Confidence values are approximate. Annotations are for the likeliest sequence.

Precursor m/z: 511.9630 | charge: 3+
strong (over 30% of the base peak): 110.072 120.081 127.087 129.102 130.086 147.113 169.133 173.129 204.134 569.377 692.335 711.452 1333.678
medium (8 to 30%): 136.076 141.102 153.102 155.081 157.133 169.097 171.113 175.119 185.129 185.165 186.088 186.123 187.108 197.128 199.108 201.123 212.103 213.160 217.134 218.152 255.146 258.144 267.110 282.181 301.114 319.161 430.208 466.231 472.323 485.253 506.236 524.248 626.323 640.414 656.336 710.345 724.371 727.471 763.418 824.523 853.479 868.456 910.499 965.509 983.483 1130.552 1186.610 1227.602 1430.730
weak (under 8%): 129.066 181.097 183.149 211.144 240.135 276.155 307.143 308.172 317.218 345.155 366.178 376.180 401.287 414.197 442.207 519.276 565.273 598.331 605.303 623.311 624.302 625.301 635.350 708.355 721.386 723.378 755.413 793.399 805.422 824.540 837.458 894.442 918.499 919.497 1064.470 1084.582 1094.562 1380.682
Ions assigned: {"110.07": "immonium H", "175.12": "y1", "212.10": "b4++", "240.14": "internal AAP", "258.14": "internal VGT", "267.11": "b2", "282.18": "internal PAI", "366.18": "b3", "401.29": "y3", "472.32": "y4", "506.24": "b5-H2O", "524.25": "b5", "569.38": "y5", "605.30": "b6-H2O", "623.31": "b6", "640.41": "y6", "692.34": "b7-H2O", "710.35": "b7", "711.45": "y7", "805.42": "b8-H2O", "824.54": "y8", "965.51": "b10"}
Proposed sequence: HEVGTVSIAAPAILR (confidence 99%)
Mods: none
Chemical formula: C68H116N20O20
Theoretical neutral mass: 1532.8675 Da
Matched intensity: 24%
Backbone bonds with an ion: 12 of 14
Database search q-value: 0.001
Precursor neutral mass: 1532.867 Da
Order not fixed by the main ion series: H1-E2

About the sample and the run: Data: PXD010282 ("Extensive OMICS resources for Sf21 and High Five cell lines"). Species in the dataset: Spodoptera frugiperda and Trichoplusia ni. Recorded for this sample: strain: Sf21; material: cells; extract: tryptic peptides, high pH reversed-phase prefractionated; method: MaxQuant Andromeda peak list, HCD FTMS. The sample was digested using trypsin. Multiply charged fragments may be listed at their singly charged m/z, since the data were charge-deconvoluted.